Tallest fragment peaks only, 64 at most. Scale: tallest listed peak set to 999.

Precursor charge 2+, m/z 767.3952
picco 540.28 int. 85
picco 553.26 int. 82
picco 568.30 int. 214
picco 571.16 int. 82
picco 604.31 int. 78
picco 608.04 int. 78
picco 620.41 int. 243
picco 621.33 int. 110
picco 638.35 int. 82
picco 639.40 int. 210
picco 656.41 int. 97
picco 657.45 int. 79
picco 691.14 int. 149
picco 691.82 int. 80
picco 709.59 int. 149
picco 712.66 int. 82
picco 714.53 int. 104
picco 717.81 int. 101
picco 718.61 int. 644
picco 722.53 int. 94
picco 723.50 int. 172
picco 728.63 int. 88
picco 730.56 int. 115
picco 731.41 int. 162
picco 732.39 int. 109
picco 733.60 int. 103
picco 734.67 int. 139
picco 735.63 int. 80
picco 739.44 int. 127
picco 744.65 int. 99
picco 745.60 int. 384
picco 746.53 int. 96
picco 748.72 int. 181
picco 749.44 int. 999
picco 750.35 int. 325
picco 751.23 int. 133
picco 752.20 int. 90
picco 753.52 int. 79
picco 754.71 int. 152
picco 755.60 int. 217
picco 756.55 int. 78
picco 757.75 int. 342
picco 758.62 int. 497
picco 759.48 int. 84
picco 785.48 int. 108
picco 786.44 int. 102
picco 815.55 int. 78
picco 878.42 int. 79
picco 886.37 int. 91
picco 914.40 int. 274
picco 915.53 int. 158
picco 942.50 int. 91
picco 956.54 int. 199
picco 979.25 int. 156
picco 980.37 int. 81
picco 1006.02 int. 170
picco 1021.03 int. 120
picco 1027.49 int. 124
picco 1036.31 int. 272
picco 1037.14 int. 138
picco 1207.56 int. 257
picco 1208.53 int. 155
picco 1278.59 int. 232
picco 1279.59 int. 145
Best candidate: VRAPMTEEIANFR
Est. probability: 99%
Close rivals: none in contention
Precursor error: -0.7 ppm; Matched intensity: 39%; Bonds covered: 7 of 12; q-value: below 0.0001; Protein match: NAD(P) transhydrogenase, mitochondrial (CGI_10012611, K1QU53); Taxon: Magallana gigas; Precursor neutral mass: 1532.776 Da
Annotation:
604.31 y10²⁺
620.41 y5
621.33 y5 13C
638.35 b6-H2O
656.41 b6
717.81 y12²⁺
731.41 y6-H2O
749.44 y6
750.35 y6 13C
758.62 precursor-H2O²⁺
785.48 b7
878.42 y7
914.40 b8
915.53 b8 13C
1027.49 b9
1207.56 y10
1208.53 y10 13C
1278.59 y11
1279.59 y11 13C

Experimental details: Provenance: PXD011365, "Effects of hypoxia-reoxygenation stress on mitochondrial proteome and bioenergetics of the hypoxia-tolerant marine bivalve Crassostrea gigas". Sample species: Magallana gigas. The sample was digested using trypsin. Fragments were measured at unit resolution, so match them within 0.5 m/z.